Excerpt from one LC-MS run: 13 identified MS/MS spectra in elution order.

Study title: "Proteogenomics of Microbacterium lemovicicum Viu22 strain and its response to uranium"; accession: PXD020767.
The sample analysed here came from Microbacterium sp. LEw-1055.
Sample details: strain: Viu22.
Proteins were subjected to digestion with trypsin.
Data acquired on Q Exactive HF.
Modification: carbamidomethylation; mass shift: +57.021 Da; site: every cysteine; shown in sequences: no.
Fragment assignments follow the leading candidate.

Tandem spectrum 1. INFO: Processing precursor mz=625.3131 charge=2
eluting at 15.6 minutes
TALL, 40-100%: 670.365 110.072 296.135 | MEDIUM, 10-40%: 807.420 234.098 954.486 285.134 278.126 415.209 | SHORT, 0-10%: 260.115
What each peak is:
y_7	670.365
immonium H	110.072
b_3	296.135
y_8	807.420
y_9	954.486
int(HF)	285.134
b_3-H2O	278.126
Interpretation: GTHFHPGANVGR
How sure: fairly confident
Alternatives: none found
Chemical formula: C54H80N20O15 | Theoretical neutral mass: 1248.6112 Da | Share of listed intensity explained: 89% | Protein: Large ribosomal subunit protein bL27 (rpmA, A0A4Y3QMN6)

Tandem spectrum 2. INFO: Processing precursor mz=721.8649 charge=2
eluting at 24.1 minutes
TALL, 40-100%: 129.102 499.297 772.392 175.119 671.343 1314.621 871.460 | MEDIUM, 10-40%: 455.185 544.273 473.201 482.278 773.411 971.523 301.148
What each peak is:
y_4	499.297
b_8	772.392
y_1	175.119
b_7	671.343
y_13	1314.621
y_8	871.460
b_5-H2O	455.185
b_5	473.201
y_4-NH3	482.278
b_3	301.148
Interpretation: KGDGDVVTGDQPVR
How sure: confident
Alternatives: none found
Chemical formula: C59H99N19O23 | Theoretical neutral mass: 1441.7161 Da | Share of listed intensity explained: 72%

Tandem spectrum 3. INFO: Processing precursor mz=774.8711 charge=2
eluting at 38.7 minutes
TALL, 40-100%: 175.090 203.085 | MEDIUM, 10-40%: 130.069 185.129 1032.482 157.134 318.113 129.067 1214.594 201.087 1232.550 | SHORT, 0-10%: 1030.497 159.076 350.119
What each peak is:
a_2	175.090
b_2	203.085
int(LA)	185.129
b_9	1032.482
int(LA-CO)	157.134
b_3	318.113
int(AG)	129.067
y_12-NH3	1214.594
int(AE)	201.087
b_11	1232.550
Interpretation: MADSIRDKDAELAGG
How sure: fairly confident
Alternatives: none found
Chemical formula: C62H105N19O25S | Theoretical neutral mass: 1547.7250 Da | Share of listed intensity explained: 81%

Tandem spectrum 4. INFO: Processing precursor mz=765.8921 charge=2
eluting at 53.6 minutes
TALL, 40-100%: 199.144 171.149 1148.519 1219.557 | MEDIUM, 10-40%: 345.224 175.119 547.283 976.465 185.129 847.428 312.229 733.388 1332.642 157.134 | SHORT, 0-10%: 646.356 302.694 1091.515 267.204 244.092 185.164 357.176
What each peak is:
b_2	199.144
a_2	171.149
y_11	1148.519
y_12	1219.557
y_3	345.224
y_1	175.119
y_5	547.283
y_9	976.465
int(IA)	185.129
y_8	847.428
b_3	312.229
y_7	733.388
y_13	1332.642
int(IA-CO)	157.134
y_6	646.356
int(EN)	244.092
int(IAGD)	357.176
Interpretation: VVIAGDENSVSDAVR
How sure: confident
Alternatives: none found
Chemical formula: C63H107N19O25 | Theoretical neutral mass: 1529.7686 Da | Share of listed intensity explained: 96%

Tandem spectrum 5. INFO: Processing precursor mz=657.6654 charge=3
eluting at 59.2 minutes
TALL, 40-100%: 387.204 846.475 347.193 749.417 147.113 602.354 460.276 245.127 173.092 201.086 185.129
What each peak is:
int(PFAA)	387.204
y_8	846.475
y_3	347.193
y_7	749.417
y_1	147.113
y_6	602.354
y_4	460.276
int(PF)	245.127
a_2	173.092
b_2	201.086
int(AI)	185.129
Interpretation: AEKHGDLTEGSPFAAIAEK
How sure: fairly confident
Alternatives: none found
Chemical formula: C86H135N23O30 | Theoretical neutral mass: 1969.9745 Da | Share of listed intensity explained: 100%

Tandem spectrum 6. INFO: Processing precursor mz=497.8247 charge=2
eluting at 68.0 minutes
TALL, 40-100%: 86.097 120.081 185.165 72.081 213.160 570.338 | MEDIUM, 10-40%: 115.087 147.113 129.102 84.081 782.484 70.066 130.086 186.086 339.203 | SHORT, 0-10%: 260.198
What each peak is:
immonium L/I	86.097
a_2	185.165
immonium V	72.081
b_2	213.160
y_5	570.338
y_7	782.484
immonium P	70.066
int(QG)	186.086
int(IPQ)	339.203
Interpretation: LVVIPQGIR
How sure: fairly confident
Alternatives: none found
Chemical formula: C46H83N13O11 | Theoretical neutral mass: 993.6335 Da | Share of listed intensity explained: 62%

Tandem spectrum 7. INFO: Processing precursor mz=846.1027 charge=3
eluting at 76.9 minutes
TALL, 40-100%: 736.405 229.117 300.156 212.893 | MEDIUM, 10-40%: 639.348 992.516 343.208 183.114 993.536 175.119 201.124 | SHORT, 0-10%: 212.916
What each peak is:
y_7	736.405
b_2	229.117
b_3	300.156
y_6	639.348
y_10	992.516
y_3	343.208
y_1	175.119
a_2	201.124
Interpretation: LDALGVNYYHGELVGAQPPAQPAR
How sure: fairly confident
Alternatives: none found
Chemical formula: C114H174N32O34 | Theoretical neutral mass: 2535.2870 Da | Share of listed intensity explained: 81%

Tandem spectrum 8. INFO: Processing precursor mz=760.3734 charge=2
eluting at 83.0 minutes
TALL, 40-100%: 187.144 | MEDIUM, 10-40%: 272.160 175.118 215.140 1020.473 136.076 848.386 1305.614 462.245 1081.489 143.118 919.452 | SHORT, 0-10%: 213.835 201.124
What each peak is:
a_2	187.144
b_3	272.160
y_1	175.118
b_2	215.140
y_9	1020.473
y_7	848.386
y_12	1305.614
y_3	462.245
Interpretation: TLGLDTAGDVDWTR
How sure: fairly confident
Alternatives: none found
Chemical formula: C65H102N18O24 | Theoretical neutral mass: 1518.7314 Da | Share of listed intensity explained: 77%

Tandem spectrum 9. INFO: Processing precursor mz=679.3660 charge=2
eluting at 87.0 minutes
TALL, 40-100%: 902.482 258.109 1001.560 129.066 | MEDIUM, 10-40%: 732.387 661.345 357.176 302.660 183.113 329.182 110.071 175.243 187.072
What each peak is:
y_10	902.482
b_3	258.109
y_11	1001.560
b_2	129.066
y_8	732.387
y_7	661.345
b_4	357.176
a_4	329.182
int(GE)	187.072
Interpretation: AGEVVGIAGLMGAGR
How sure: fairly confident
Alternatives: none found
Chemical formula: C57H100N18O18S | Theoretical neutral mass: 1356.7184 Da | Share of listed intensity explained: 86%

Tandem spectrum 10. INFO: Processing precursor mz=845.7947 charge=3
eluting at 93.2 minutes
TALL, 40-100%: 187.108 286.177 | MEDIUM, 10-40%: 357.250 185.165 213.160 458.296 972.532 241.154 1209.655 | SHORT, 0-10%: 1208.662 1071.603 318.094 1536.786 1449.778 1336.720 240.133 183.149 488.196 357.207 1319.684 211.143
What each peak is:
b_2	187.108
b_3	286.177
y_3	357.250
int(VI-CO)	185.165
int(VI)	213.160
y_4	458.296
y_10	972.532
y_12	1208.662
y_11	1071.603
int(SDD)	318.094
y_13	1336.720
int(PL-CO)	183.149
y_13-NH3	1319.684
int(PL)	211.143
Interpretation: SVVIASDDVLSIQHVAADGTVTPLK
How sure: fairly confident
Alternatives: none found
Chemical formula: C111H187N29O38 | Theoretical neutral mass: 2534.3592 Da | Share of listed intensity explained: 87%

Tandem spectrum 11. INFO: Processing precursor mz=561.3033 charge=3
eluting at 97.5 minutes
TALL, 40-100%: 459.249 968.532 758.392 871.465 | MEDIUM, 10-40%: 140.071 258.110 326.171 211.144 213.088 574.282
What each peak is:
y_3	459.249
y_8	968.532
y_6	758.392
y_7	871.465
int(AAD)	258.110
b_3-H2O	326.171
int(IP)	211.144
b_2-H2O	213.088
y_4	574.282
Interpretation: ETLAADIPLAIDHFR
How sure: fairly confident
Alternatives: none found
Chemical formula: C76H120N20O23 | Theoretical neutral mass: 1680.8835 Da | Share of listed intensity explained: 92%

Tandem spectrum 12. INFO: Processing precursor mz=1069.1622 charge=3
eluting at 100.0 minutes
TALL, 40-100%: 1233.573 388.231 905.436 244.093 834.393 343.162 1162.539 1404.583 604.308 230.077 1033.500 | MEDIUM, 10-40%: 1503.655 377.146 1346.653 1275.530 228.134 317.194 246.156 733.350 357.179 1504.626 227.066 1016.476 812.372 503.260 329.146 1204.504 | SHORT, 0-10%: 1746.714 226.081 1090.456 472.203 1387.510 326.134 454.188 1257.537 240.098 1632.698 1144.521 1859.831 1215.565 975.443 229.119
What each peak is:
y_12	1233.573
y_4	388.231
y_9	905.436
int(QD)	244.093
y_8	834.393
int(VQD)	343.162
y_11	1162.539
b_12	1404.583
y_6	604.308
b_2	230.077
y_10	1033.500
b_13	1503.655
b_3	377.146
y_13	1346.653
b_11	1275.530
int(VQ)	228.134
y_3	317.194
y_2	246.156
y_7	733.350
int(EVQ)	357.179
y_10-NH3	1016.476
b_7	812.372
y_5	503.260
int(AEQ)	329.146
b_10	1204.504
b_9	1090.456
int(EVQD)	472.203
b_11-H2O	1257.537
y_11-H2O	1144.521
b_16	1859.831
y_12-H2O	1215.565
b_8	975.443
int(EV)	229.119
Interpretation: DNFLANHYDNAEVQDLIAEQATETDAAAR
How sure: confident
Alternatives: none found
Chemical formula: C135H205N39O52 | Theoretical neutral mass: 3204.4596 Da | Share of listed intensity explained: 92%

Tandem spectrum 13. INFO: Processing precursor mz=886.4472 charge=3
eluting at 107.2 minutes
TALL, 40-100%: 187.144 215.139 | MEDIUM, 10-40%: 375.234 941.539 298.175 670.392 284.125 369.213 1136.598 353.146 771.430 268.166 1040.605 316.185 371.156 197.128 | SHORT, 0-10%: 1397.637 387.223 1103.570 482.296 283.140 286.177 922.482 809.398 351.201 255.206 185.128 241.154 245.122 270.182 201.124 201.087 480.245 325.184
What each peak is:
a_2	187.144
b_2	215.139
y_3	375.234
b_3-H2O	298.175
int(ADP)	284.125
b_4-H2O	369.213
b_8	771.430
int(LTA-H2O)	268.166
b_3	316.185
b_2-H2O	197.128
b_4	387.223
y_9	1103.570
b_5-H2O	482.296
int(LTA)	286.177
int(AL)	185.128
y_2-NH3	245.122
int(VT)	201.124
int(EA)	201.087
Interpretation: TLTALEAADPVDEIDRVTQEDLSR
How sure: fairly confident
Alternatives: none found
Chemical formula: C111H185N31O44 | Theoretical neutral mass: 2656.3192 Da | Share of listed intensity explained: 68%